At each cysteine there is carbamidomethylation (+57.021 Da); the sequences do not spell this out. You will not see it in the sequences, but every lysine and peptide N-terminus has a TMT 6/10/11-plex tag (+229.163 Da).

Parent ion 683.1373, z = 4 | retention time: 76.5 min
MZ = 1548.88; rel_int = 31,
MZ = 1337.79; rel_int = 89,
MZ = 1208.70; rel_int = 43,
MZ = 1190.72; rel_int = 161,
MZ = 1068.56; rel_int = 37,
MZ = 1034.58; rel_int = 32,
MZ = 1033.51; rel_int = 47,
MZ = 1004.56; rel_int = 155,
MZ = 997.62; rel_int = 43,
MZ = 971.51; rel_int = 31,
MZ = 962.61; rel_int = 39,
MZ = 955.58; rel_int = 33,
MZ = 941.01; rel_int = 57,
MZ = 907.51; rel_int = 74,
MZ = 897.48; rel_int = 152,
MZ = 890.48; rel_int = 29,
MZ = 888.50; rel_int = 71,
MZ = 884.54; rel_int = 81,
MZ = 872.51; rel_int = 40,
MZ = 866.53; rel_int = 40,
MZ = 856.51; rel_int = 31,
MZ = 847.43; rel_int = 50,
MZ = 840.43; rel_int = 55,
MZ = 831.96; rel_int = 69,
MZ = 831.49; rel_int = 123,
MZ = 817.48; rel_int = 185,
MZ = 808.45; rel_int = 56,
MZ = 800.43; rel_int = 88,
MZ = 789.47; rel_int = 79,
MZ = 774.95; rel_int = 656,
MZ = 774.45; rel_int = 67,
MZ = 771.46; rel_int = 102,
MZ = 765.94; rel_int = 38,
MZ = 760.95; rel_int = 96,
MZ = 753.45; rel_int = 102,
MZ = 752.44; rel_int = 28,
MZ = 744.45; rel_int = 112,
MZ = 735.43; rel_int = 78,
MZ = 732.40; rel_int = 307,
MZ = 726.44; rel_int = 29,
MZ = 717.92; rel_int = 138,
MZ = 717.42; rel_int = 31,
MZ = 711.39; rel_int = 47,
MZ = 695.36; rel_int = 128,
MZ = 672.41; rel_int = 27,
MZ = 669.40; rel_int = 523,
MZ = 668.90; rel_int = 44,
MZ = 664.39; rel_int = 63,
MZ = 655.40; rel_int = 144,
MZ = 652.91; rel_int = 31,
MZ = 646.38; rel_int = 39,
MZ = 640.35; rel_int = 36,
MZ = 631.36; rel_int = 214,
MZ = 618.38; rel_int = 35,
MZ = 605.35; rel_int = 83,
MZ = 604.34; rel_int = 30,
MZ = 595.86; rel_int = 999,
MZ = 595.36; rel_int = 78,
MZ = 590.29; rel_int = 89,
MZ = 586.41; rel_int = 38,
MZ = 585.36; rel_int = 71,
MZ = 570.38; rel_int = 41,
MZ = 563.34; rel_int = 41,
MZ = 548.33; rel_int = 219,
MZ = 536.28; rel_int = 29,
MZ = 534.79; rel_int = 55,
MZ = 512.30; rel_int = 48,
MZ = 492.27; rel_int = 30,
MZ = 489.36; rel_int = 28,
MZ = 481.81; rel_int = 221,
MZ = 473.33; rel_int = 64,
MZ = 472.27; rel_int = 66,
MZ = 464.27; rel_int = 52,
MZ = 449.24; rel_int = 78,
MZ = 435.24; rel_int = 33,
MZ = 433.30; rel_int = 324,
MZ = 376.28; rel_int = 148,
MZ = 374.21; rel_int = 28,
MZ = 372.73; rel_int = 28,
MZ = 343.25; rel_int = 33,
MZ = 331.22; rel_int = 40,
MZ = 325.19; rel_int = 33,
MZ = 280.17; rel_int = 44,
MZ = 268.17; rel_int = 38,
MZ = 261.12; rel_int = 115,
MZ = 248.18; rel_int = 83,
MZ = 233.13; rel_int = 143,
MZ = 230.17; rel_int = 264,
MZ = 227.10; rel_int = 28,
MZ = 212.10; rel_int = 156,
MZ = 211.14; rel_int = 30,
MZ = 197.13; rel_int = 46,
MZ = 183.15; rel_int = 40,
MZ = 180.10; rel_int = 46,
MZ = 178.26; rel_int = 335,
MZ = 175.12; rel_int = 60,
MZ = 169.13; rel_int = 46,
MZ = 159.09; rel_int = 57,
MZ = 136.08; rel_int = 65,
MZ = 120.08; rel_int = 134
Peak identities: 120.08 is immonium F | 136.08 is immonium Y | 183.15 is LP-CO internal | 211.14 is LP internal | 212.10 is PN internal | 230.17 is whole tag | 233.13 is PY-CO internal | 261.12 is PY internal | 325.19 is PNL internal | 374.21 is LPY internal | 376.28 is y_1 | 433.30 is y_2 | 481.81 is b_4(2+) | 534.79 is y_7(2+) | 548.33 is y_3 | 595.86 is b_6(2+) | 631.36 is y_4-CH4SO | 669.40 is b_7(2+) | 695.36 is y_4 | 717.92 is b_8(2+) | 744.45 is y_5-CH4SO | 765.94 is b_9-H2O(2+) | 774.95 is b_9(2+) | 808.45 is y_5 | 831.49 is b_10(2+) | 907.51 is y_6-CH4SO | 962.61 is b_4 | 971.51 is y_6 | 1004.56 is y_7-CH4SO | 1068.56 is y_7 | 1190.72 is b_6 | 1337.79 is b_7 | 1548.88 is b_9
Best candidate: FKLDLDFPNLPYLM[Oxidation]DGK (prob. 0.99)
Modifications: oxidation on M14 | Calculated mass: 2728.5118 Da | Precursor error: +3.0 ppm | Explained intensity: 56% | Cleavages seen: 12 of 16 | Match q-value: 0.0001 | Measured neutral mass: 2728.520 Da | Residues the ladder does not order: F1-D4, L5-D6

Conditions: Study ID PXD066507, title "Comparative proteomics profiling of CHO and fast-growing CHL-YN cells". Species of origin: Cricetulus griseus. Recorded for this sample: tmt channels: CHO-K1-IgG cells, CHL-YN-IgG cells, lung tissue (triplicates); fraction: 24. The proteins were cleaved with trypsin. The measurements used Orbitrap Fusion Lumos as the mass spectrometer and HCD for fragmentation.